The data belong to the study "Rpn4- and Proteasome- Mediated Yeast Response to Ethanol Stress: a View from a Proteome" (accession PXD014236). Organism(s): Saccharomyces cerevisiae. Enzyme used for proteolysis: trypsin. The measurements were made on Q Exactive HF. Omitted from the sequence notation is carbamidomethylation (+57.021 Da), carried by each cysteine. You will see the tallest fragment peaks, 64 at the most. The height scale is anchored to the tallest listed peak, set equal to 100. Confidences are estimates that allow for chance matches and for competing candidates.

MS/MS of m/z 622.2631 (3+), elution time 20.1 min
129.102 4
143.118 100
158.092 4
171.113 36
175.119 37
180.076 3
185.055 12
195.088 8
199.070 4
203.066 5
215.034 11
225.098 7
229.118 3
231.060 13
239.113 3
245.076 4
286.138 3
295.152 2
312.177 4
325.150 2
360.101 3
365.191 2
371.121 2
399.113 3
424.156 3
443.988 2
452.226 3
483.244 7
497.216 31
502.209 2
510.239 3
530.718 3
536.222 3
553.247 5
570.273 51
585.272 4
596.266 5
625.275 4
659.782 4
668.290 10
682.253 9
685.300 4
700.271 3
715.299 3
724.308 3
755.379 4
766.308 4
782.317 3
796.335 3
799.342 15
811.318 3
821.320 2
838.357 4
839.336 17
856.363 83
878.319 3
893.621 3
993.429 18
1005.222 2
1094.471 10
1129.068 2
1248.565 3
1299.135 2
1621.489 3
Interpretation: GLDDESGPTHGNDSGNHR
Chance of being right: 0.99
PTMs: none; Calculated monoisotopic mass: 1863.7732 Da; Precursor error: -3.1 ppm; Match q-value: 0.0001; Taxon: Saccharomyces cerevisiae; Observed mass: 1863.767 Da; Order not shown by the fragments: G1-L2, D4-E5, S6-G7, G15-N16
Annotated peaks: 143.12 = a2; 158.09 = y1-17; 171.11 = b2; 175.12 = y1; 185.06 = int. DS-18; 195.09 = int. HG; 203.07 = int. DS; 229.12 = int. LD; 231.06 = int. DD; 239.11 = int. TH; 245.08 = int. DE; 286.14 = b3; 295.15 = y2-17; 312.18 = y2; 360.10 = int. DDE; 424.16 = int. HGND; 483.24 = y4; 497.22 = y9^2; 553.25 = y5-17; 570.27 = y5; 596.27 = y11^2; 659.78 = y13-17^2; 668.29 = y13^2; 685.30 = y6; 782.32 = y7-17; 799.34 = y7; 838.36 = y8-18; 839.34 = y8-17; 856.36 = y8; 993.43 = y9; 1094.47 = y10